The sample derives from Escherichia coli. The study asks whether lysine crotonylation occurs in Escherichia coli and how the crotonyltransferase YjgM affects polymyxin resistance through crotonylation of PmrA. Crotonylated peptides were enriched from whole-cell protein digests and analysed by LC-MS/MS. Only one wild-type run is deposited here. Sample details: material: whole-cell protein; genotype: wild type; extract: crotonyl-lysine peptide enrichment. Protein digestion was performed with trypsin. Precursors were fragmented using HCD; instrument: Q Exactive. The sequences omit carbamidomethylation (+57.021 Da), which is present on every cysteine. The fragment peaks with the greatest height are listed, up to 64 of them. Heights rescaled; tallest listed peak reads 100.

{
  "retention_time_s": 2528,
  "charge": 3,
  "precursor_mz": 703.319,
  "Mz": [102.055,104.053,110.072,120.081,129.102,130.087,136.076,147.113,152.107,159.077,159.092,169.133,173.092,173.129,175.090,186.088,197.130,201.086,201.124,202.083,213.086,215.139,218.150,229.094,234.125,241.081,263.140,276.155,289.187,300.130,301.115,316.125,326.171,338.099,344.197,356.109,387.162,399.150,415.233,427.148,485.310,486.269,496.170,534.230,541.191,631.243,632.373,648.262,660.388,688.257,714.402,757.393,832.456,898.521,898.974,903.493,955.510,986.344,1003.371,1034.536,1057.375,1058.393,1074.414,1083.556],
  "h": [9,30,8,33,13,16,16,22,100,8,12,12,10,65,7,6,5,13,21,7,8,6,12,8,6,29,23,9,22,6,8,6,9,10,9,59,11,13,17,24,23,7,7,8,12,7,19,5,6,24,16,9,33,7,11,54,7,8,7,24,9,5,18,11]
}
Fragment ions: imm(E) = 102.055, imm(M) = 104.053, imm(F) = 120.081, y1-H2O+ = 129.102, y1-NH3+ = 130.087, y1+ = 147.113, internal-AE-CO = 173.092, internal-AN = 186.088, internal-AE = 201.086, y2-NH3+ = 201.124, internal-SN = 202.083, a2+ = 213.086, y2+ = 218.150, internal-NN = 229.094, b2+ = 241.081, y3+ = 289.187, internal-NNA = 300.130, internal-DAN = 301.115, internal-SNN = 316.125, b3-H2O+ = 338.099, internal-FK[+68.0262] = 344.197, b3+ = 356.109, internal-SNNA = 387.162, a4+ = 399.150, internal-AFK[+68.0262] = 415.233, b4+ = 427.148, y4+ = 485.310, internal-AFK[+68.0262]A = 486.269, b5+ = 541.191, y5+ = 632.373, b6+ = 688.257, y7+ = 832.456, y8+ = 903.493, b9-NH3+ = 986.344, b9+ = 1003.371, y9+ = 1034.536, b10+ = 1074.414
First choice: [-17.0265]-QEDANFSNNAMAEAFK[+68.0262]AAK [secure, 99%]
Modifications: cyclisation to pyroglutamate on the N-terminus and crotonylation on K16; Molecular formula: C91H134N24O32S; Calculated monoisotopic mass: 2106.9317 Da; Share of listed intensity explained: 62%; From protein: Small ribosomal subunit protein bS1 (rpsA, P0AG69); Organism: Escherichia coli; Observed mass: 2106.935 Da